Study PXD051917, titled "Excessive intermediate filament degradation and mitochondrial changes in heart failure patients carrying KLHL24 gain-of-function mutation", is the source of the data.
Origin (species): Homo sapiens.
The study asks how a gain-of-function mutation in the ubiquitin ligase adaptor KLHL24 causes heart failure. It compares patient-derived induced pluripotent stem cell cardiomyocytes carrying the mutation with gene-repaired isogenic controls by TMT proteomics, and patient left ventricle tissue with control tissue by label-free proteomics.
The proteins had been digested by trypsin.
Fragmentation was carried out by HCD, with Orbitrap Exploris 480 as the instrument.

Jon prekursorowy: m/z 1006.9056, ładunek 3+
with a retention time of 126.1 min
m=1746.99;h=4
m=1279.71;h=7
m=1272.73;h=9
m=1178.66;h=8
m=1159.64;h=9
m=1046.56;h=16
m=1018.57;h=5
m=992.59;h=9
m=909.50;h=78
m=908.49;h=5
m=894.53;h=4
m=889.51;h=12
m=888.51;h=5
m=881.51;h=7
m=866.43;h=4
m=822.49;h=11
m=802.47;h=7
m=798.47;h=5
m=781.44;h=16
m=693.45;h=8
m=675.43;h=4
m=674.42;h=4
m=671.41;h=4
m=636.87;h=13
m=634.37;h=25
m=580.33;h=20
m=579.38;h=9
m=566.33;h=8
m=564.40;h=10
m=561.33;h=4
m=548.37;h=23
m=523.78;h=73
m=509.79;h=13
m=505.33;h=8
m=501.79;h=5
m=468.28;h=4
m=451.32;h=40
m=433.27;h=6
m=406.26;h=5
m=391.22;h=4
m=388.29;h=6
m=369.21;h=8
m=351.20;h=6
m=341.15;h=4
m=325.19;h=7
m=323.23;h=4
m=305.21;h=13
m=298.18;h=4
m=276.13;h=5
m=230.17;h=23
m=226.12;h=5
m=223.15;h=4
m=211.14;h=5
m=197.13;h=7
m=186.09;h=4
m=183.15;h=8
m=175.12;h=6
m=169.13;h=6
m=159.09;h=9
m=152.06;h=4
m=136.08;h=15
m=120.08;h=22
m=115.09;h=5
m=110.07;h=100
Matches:
* (+304.21)-TVEFQHIIPISAVTGEGIEELK(+304.21): 99%
Modified residues: a TMTpro tag on the N-terminus and a TMTpro tag on K22
Molecular formula: C125[13C]14H226N28[15N]4O41
Matched intensity: 70%
Backbone bonds with an ion: 15 of 21
Protein match: GTP-binding protein 10 (GTPBP10, A4D1E9)
Residues: 315-336
Order not shown by the fragments: P9-V13, G15-E16, G17-I18
Assignments: [(110.07, "immonium H"), (120.08, "immonium F"), (183.15, "internal-IP-CO"), (211.14, "internal-IP"), (276.13, "internal-FQ"), (298.18, "internal-PIS"), (305.21, "whole tag"), (369.21, "internal-PISA"), (406.26, "b1"), (451.32, "y1"), (468.28, "internal-PISAV"), (505.33, "b2"), (523.78, "b6++"), (564.40, "y2"), (580.33, "b7++"), (634.37, "b3"), (636.87, "b8++"), (675.43, "y3-H2O"), (693.45, "y3"), (781.44, "b4"), (822.49, "y4"), (881.51, "a5"), (909.50, "b5"), (992.59, "y6"), (1018.57, "a6"), (1046.56, "b6"), (1159.64, "b7"), (1178.66, "y8"), (1272.73, "b8"), (1279.71, "y9"), (1746.99, "y14")]